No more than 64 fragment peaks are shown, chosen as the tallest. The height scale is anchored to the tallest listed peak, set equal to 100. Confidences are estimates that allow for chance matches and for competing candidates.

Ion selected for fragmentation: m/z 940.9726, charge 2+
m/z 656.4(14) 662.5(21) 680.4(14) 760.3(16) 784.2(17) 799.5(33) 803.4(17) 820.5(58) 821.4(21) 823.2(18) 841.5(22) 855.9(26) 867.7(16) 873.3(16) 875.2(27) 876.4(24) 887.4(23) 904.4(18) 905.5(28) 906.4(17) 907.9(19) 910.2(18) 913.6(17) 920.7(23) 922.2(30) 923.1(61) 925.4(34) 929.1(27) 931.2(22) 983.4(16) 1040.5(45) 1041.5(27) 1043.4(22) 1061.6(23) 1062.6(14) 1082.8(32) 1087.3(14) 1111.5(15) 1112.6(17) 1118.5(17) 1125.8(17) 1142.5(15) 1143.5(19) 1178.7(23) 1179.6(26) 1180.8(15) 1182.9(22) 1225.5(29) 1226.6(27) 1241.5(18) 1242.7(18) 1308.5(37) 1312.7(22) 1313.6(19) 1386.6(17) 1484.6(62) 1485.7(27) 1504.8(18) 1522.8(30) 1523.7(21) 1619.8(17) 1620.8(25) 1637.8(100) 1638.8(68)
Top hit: GLLIGDSGQGYGTGFVDPK
Confidence: 99%
Calculated mass: 1879.9316 Da; Share of listed intensity explained: 50%; Protein: Fe2OG dioxygenase domain-containing protein (KP509_25G009600, A0A8T2RQ87); Protein's organism: Ceratopteris richardii
Fragment ions:
656.4  b7
662.5  y6
799.5  y16++
803.4  y8-NH3
820.5  y8
821.4  y8 isotope
841.5  b9
855.9  y17++
983.4  y9
1040.5  y10
1041.5  y10 isotope
1061.6  b11
1062.6  b11 isotope
1118.5  b12
1225.5  y12
1226.6  y12 isotope
1312.7  y13
1313.6  y13 isotope
1484.6  y15
1485.7  y15 isotope
1504.8  b16-H2O
1522.8  b16
1523.7  b16 isotope
1619.8  b17-H2O
1620.8  b17-NH3
1637.8  b17
1638.8  b17 isotope

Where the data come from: This one is from Ceratopteris richardii. Sample conditions: run type: fraction series; material: frond extract; extract: native extract, size exclusion chromatography. Enzyme: trypsin. Which instrument? Orbitrap Fusion. MS2 resolution: low (0.5 m/z tolerance).